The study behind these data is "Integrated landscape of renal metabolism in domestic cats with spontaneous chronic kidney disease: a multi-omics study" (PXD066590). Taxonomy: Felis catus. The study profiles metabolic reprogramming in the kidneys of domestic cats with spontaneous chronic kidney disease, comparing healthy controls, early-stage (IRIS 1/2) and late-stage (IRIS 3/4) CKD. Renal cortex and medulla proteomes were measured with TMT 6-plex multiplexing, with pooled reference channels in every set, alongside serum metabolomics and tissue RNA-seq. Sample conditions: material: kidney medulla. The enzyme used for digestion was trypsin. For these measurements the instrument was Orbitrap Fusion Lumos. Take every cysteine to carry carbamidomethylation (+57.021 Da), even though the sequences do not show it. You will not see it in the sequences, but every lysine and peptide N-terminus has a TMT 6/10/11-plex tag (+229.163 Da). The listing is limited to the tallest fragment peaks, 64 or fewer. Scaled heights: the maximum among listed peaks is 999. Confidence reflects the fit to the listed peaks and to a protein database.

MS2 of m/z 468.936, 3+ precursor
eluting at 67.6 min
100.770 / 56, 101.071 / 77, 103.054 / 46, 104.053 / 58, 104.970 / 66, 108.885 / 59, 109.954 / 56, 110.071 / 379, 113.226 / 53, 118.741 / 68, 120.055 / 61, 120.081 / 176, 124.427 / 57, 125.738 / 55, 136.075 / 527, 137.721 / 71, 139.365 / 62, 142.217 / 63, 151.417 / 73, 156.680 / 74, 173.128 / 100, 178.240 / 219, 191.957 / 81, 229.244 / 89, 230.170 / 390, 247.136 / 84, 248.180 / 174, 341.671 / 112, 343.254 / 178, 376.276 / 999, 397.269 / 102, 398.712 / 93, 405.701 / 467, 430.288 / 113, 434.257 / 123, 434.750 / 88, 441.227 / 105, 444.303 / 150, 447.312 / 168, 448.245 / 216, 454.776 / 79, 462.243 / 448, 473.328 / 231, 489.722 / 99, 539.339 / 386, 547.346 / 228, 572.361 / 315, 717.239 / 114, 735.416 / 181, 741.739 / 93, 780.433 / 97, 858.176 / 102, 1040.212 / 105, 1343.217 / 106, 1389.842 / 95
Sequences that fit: {"TIQYMYK": "95%"}
Mods: only the fixed ones | Calculated monoisotopic mass: 1403.7889 Da | Intensity explained: 33% | Bonds covered: 4 of 6 | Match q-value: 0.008 | Protein match: Legumain (LGMN, A0ABI7XKC3) | Neutral mass: 1403.786 Da | Order not fixed by the main ion series: T1-I2, Y4-M5
Fragment annotation:
101.071	imm. Q
104.053	imm. M
136.075	imm. Y
230.170	tag ion
376.276	y1
444.303	b2
539.339	y2
572.361	b3